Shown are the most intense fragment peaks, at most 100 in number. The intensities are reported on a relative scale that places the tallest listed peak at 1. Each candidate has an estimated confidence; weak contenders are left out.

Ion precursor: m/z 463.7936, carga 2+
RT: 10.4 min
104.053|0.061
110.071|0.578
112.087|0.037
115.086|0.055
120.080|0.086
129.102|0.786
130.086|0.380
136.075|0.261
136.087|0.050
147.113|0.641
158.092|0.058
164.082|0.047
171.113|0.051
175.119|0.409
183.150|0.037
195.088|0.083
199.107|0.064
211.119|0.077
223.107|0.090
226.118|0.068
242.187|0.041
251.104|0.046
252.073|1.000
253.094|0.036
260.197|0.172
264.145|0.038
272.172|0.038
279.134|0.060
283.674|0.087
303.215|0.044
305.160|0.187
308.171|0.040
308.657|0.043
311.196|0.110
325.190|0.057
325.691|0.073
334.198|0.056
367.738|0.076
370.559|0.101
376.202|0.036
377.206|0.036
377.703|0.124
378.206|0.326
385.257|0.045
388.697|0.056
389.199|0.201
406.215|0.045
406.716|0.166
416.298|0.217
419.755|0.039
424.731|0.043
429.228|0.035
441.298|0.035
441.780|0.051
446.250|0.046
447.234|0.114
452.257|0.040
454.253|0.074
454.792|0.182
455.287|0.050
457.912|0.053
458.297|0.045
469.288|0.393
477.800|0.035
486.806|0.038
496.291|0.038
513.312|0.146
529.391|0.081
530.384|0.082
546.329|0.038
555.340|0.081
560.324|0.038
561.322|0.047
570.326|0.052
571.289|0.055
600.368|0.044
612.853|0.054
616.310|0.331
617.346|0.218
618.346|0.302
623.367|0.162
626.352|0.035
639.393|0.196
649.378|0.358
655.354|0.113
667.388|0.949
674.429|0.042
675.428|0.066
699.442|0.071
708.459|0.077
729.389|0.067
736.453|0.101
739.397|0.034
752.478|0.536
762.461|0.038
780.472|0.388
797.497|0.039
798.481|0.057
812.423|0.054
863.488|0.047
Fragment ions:
m/z 147.113: y1
m/z 260.197: y2
m/z 458.297: y4
m/z 600.368: y6
m/z 699.442: y7
m/z 469.288: b5
m/z 283.674: b6++
m/z 667.388: b7
m/z 334.198: b7++
m/z 780.472: b8
m/z 129.102: y1-H2O
m/z 130.086: y1-NH3
m/z 242.187: y2-H2O
m/z 211.119: b2-NH3
m/z 452.257: b5-NH3
m/z 649.378: b7-H2O
m/z 325.190: b7-H2O++
m/z 762.461: b8-H2O
m/z 639.393: a7
m/z 752.478: a8
m/z 454.792: parent-H2O++
m/z 112.087: Imm-R-NH3
Likeliest peptide: ARVAAPTIK (prob. 0.99)
Chemical formula: C41H75N13O11; Monoisotopic mass: 925.5709 Da; Explained intensity: 40%; Source protein: Tetratricopeptide repeat protein (Amuc_0543, B2UP11); Protein positions: 25-33; Observed mass: 925.573 Da; Order not shown by the fragments: A1-R2

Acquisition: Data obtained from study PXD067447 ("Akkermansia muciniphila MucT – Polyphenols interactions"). Species of origin: Akkermansia muciniphila ATCC BAA-835. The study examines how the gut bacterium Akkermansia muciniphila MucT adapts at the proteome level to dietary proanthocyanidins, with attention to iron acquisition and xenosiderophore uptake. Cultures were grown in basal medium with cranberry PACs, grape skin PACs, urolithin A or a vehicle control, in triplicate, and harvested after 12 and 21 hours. Sample details: strain: MucT (ATCC BAA-835); material: cells; medium: basal medium; treatment: vehicle control; time: 12 h. The peptides come from proteins digested with trypsin. Instrument and fragmentation method: Orbitrap Exploris 480, HCD.